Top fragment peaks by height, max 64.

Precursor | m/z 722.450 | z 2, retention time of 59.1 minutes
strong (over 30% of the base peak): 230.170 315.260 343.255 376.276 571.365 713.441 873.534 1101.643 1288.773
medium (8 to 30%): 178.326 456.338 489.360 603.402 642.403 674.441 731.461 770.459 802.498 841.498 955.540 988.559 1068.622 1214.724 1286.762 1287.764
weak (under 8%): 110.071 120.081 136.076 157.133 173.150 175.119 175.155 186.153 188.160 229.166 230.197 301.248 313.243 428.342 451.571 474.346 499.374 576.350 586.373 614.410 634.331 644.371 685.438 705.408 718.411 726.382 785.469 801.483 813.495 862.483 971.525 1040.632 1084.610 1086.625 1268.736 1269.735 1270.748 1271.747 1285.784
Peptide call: (+229.16)-ILDAAGANLK(+229.16) (confidence 0.99)
Mods: a TMT 6/10/11-plex tag on the N-terminus and a TMT 6/10/11-plex tag on K10 | Theoretical neutral mass: 1442.8863 Da | Share of listed intensity explained: 75% | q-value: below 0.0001 | Protein's organism: Homo sapiens | Measured neutral mass: 1442.885 Da | Residues whose order the peaks leave open: none
Labelled peaks:
mz,ion
230.170,tag ion
315.260,a1
343.255,b1
376.276,y1
428.342,a2
456.338,b2
489.360,y2
571.365,b3
586.373,y3-NH3
603.402,y3
614.410,a4
642.403,b4
674.441,y4
713.441,b5
731.461,y5
770.459,b6
785.469,y6-NH3
802.498,y6
841.498,b7
873.534,y7
955.540,b8
988.559,y8
1040.632,a9
1068.622,b9
1084.610,y9-NH3
1101.643,y9

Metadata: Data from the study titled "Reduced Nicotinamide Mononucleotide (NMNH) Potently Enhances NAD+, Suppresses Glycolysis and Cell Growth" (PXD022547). In terms of species, the sample is from Homo sapiens. Proteins were cut into peptides with trypsin. Mass spectrometer: Orbitrap Fusion Lumos. Fragmentation method: HCD.